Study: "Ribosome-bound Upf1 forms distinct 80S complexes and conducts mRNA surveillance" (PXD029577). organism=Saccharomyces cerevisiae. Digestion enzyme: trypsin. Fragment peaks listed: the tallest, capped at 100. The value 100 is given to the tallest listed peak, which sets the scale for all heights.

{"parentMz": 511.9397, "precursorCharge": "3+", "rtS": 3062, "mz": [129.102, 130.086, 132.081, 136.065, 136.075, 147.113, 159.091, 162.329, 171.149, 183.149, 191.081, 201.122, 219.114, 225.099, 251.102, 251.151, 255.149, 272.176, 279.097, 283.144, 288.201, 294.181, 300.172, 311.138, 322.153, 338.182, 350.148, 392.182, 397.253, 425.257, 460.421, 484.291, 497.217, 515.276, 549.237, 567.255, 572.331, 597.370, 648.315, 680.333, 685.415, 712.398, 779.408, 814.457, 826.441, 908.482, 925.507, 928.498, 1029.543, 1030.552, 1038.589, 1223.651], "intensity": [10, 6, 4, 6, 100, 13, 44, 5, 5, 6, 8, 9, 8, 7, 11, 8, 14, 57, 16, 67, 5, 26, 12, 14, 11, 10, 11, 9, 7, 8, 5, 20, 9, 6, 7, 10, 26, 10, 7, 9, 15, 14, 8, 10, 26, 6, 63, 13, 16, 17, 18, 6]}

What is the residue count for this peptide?
12 residues long.

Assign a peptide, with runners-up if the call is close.
YDLLTNELFHLR
Match probability: 99%

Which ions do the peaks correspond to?
immonium Y at 136.075; y4 at 572.331; y8 M+1 at 1030.552; y8 at 1029.543; b2 at 279.097; y5 at 685.415; y7 at 928.498; a2 at 251.102; y6 at 814.457; b3 at 392.182; y3 at 425.257; y8++ at 515.276; y2 at 288.201

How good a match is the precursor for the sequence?
The error is -0.9 ppm, given a calculated m/z of 511.9402.

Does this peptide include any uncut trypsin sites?
No.

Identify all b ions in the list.
b2 and b3.